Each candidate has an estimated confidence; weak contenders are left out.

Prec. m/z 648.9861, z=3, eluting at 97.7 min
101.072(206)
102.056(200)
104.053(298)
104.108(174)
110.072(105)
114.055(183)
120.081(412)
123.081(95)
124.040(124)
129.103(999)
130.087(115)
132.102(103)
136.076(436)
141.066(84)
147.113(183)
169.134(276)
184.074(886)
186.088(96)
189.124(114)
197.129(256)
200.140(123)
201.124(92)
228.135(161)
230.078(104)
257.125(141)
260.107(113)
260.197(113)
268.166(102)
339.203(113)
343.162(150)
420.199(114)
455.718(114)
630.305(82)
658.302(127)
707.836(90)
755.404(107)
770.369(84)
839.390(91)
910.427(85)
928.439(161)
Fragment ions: [(101.07, "imm(Q)"), (102.06, "imm(E)"), (104.05, "imm(M)"), (169.13, "a2"), (189.12, "y2"), (197.13, "b2"), (268.17, "b3"), (339.20, "b4"), (343.16, "int(LDN)"), (770.37, "b8"), (839.39, "b9-H2O"), (910.43, "b10-H2O"), (928.44, "b10")]
Putative IDs:
#1 PVAATNSESAMQQVLDNLG 0.90
Mods: none; Chemical formula: C80H133N23O31S; Monoisotopic mass: 1943.9259 Da; Error: +5.5 ppm; Bond coverage: 6 of 18; Protein: MAGUK p55 subfamily member 2 (Mpp2, Q9WV34); Location: 2-20; Taxon: Mus musculus

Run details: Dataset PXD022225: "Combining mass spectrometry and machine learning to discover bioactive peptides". Taxon: Mus musculus. Sample details: material: brain; strain: C57BL/KS; genotype: Lepr db/+; health: lean control; time: age 15 weeks. Was there a digestion step? No, the peptides were measured without protease treatment. MS/MS fragmentation: HCD.